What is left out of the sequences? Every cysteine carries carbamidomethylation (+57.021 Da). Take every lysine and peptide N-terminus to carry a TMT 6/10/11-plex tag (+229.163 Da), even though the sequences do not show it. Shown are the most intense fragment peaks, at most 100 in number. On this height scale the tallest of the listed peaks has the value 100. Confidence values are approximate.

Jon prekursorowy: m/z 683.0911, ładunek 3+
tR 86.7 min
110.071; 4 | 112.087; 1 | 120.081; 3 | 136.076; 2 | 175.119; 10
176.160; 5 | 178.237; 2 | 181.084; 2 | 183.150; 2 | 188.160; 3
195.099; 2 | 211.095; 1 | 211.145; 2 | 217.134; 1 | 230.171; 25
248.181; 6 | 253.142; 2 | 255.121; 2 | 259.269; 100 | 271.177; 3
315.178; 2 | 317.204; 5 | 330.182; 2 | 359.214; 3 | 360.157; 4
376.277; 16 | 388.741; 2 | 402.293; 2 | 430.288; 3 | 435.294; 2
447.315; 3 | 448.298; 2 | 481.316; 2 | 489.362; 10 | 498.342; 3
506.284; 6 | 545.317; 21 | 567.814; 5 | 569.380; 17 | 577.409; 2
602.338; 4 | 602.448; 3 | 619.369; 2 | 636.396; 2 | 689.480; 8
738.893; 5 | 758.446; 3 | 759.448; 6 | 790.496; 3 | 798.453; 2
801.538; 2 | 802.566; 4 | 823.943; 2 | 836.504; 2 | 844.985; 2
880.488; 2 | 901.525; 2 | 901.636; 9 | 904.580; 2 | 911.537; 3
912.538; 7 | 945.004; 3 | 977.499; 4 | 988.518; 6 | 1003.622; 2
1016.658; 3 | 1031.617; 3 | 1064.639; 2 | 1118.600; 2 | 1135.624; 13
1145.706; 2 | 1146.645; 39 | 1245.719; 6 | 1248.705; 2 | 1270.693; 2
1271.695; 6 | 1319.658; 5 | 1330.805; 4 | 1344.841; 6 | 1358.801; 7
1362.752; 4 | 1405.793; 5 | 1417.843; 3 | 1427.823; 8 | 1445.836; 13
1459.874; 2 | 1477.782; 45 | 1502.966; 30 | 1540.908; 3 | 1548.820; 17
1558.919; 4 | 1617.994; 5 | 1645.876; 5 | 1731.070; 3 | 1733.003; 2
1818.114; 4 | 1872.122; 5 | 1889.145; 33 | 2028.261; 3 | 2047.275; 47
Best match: SLN[+0.9840]KEDVLSILK - secure
Elemental formula: C84[13C]12H166N17[15N]3O27; Calculated mass: 2046.2545 Da; Intensity explained: 41%; Neutral mass: 2046.251 Da
Fragment ions: tag ion = 230.17; b1 = 317.20; y1 = 376.28; a2 = 402.29; b2 = 430.29; y2 = 489.36; b3 = 545.32; internal N[+0.9840]KE = 602.34; y3 = 602.45; y4 = 689.48; y5 = 802.57; b11^2 = 836.50; y6 = 901.64; a5 = 1003.62; y7 = 1016.66; b5 = 1031.62; y8 = 1145.71; b6 = 1146.65; b7 = 1245.72; a8 = 1330.81; b8 = 1358.80; a9 = 1417.84; b9-H2O = 1427.82; b9 = 1445.84; y9 = 1502.97; b10-H2O = 1540.91; b10 = 1558.92; y10 = 1617.99; y11 = 1731.07; parent = 2047.28

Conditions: Source species: Bacillus subtilis PY79. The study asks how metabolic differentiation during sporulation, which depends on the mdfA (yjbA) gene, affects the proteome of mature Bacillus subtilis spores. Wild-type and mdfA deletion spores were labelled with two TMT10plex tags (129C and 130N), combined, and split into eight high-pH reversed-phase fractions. Experimental condition: strain: PY79; material: mature spores; extract: high pH reversed-phase peptide fraction; fraction: 6. Proteins were subjected to digestion with trypsin. Measurements were performed with Orbitrap Fusion as the instrument.